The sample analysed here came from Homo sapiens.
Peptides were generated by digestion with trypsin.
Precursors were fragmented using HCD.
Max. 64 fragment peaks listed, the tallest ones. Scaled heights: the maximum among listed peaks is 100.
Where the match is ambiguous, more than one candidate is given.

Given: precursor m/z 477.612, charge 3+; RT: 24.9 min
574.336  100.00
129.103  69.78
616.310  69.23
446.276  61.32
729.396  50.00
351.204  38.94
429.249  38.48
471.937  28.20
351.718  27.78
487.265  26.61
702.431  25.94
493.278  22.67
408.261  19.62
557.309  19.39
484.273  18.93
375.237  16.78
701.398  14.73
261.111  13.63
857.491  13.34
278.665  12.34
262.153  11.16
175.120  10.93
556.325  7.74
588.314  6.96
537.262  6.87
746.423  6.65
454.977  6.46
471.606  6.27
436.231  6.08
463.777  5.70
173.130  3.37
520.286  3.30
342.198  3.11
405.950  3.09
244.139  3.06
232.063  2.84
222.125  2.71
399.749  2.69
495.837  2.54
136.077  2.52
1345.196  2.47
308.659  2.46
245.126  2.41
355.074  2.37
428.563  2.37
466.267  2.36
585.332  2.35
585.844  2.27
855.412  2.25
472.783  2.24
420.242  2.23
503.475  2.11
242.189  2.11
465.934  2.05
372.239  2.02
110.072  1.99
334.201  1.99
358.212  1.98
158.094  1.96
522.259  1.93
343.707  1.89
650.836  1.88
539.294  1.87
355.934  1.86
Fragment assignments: 175.120 -> y(1)+, 262.153 -> y(2)+, 375.237 -> y(3)+, 446.276 -> y(4)+, 574.336 -> y(5)+, 702.431 -> y(6)+, 351.718 -> y(6)++, 408.261 -> y(7)++, 472.783 -> y(8)++, 244.139 -> b(2)+, 372.239 -> b(3)+, 487.265 -> b(4)+, 616.310 -> b(5)+, 308.659 -> b(5)++, 729.396 -> b(6)+, 857.491 -> b(7)+, 429.249 -> b(7)++, 493.278 -> b(8)++, 158.094 -> y(1)-NH3+, 245.126 -> y(2)-NH3+, 358.212 -> y(3)-NH3+, 556.325 -> y(5)-H2O+, 557.309 -> y(5)-NH3+, 278.665 -> y(5)-H2O++, 399.749 -> y(7)-NH3++, 463.777 -> y(8)-H2O++, 420.242 -> b(7)-H2O++, 484.273 -> b(8)-H2O++, 520.286 -> b(9)-NH3++, 588.314 -> a(5)+, 701.398 -> a(6)+, 471.606 -> prec-H2O+++, 471.937 -> prec-NH3+++, 242.189 -> int IK
Peptide call: SRKDEIKQALSR
Match confidence: 0.99
Share of listed intensity explained: 76% | Bonds covered: 10 of 11 | Source protein: COMM domain-containing protein 8 (COMMD8, Q9NX08) | Species: Homo sapiens